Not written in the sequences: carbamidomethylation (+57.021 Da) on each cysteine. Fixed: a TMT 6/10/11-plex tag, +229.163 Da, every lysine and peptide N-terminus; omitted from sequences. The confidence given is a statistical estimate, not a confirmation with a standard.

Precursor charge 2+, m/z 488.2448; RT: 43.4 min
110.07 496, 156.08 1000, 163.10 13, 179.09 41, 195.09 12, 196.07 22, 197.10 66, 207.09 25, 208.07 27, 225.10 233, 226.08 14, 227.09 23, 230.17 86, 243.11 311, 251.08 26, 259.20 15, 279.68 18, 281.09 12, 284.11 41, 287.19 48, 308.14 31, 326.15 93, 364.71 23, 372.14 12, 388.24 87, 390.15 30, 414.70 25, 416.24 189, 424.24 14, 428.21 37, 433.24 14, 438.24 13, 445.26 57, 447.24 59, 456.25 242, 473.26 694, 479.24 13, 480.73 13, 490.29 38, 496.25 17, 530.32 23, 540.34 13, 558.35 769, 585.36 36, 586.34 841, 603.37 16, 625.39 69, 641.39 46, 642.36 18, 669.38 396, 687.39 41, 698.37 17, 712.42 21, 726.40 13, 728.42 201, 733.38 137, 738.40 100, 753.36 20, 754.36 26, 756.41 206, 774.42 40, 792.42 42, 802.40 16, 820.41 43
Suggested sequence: GEGIM(ox)SH, almost certain, 99%
Modifications: oxidation on M5
Molecular formula: C37[13C]4H67N10[15N]O14S
Calculated monoisotopic mass: 974.4694 Da
Bonds covered: 6 of 6
Peptide ends: one end was not made by the enzyme
Marked peaks: 110.07: imm H | 156.08: y1 | 225.10: y2-H2O | 230.17: intact tag | 243.11: y2 | 259.20: a1 | 287.19: b1 | 326.15: y3-CH4SO | 372.14: y3-H2O | 388.24: a2 | 390.15: y3 | 416.24: b2 | 445.26: a3 | 456.25: prec-CH4SO++ | 473.26: b3 | 479.24: prec-H2O++ | 496.25: y5-CH4SO | 558.35: a4 | 586.34: b4 | 669.38: b5-CH4SO | 733.38: b5 | 756.41: b6-CH4SO | 792.42: a6 | 802.40: b6-H2O | 820.41: b6

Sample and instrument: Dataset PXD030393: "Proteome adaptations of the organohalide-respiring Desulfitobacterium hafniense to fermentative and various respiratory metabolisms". The biological source of the sample is Desulfitobacterium hafniense DCB-2. Sample conditions: strain: DCB-2; material: cells; extract: OFF-Gel peptide fraction; fraction: 05. Proteins were cut into peptides with trypsin. Note that the data were acquired on Orbitrap Fusion Lumos with HCD fragmentation.